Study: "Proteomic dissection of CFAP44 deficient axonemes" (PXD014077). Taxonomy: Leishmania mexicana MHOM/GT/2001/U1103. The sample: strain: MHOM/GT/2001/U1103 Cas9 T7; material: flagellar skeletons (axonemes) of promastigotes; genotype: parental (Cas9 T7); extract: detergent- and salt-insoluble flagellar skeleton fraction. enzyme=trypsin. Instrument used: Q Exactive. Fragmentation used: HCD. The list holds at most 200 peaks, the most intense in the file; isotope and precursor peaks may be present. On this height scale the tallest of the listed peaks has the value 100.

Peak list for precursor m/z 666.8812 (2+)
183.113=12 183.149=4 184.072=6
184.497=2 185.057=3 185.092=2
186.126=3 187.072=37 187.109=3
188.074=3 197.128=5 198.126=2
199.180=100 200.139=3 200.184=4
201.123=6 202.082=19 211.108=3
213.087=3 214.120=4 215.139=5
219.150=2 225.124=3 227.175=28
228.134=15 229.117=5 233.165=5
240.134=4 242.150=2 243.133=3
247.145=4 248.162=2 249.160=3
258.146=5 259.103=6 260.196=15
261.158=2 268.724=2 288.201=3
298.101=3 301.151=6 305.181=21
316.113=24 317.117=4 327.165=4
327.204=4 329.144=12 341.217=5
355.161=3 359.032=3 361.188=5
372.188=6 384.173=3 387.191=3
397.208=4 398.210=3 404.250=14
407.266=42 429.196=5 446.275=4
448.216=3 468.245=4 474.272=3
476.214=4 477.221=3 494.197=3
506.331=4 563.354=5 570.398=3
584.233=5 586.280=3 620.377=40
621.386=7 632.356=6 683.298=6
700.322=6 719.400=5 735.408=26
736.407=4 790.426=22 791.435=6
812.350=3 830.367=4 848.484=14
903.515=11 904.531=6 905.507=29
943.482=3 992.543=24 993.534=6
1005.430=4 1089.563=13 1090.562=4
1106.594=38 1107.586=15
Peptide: IINSGLDGGVFLK
Assignment confidence: firm
Molecular formula: C61H101N15O18
Calculated monoisotopic mass: 1331.7449 Da
Matched intensity: 60%
Bond coverage: 10 of 12
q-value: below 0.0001
Taxon: Leishmania mexicana
Order not shown by the fragments: L12-K13
What each peak is: int NS-H2O 184.072; a2 199.180; int IN-CO 200.139; a2 M+1 200.184; int LD-CO 201.123; int NS 202.082; int GGV 214.120; int VF-CO 219.150; b2 227.175; int IN 228.134; int LD 229.117; int FL-CO 233.165; int SGL-H2O 240.134; int VF 247.145; int SGL 258.146; int NSG 259.103; y2 260.196; int FL 261.158; int DGGV 329.144; b3 341.217; int GGVF 361.188; int INSG 372.188; y3 407.266; b5-NH3 468.245; y4 506.331; y5 563.354; y6 620.377; y6 M+1 621.386; y7 735.408; y7 M+1 736.407; y8 848.484; y9 905.507; y10 992.543; y11-NH3 1089.563; y11-NH3 M+1 1090.562; y11 1106.594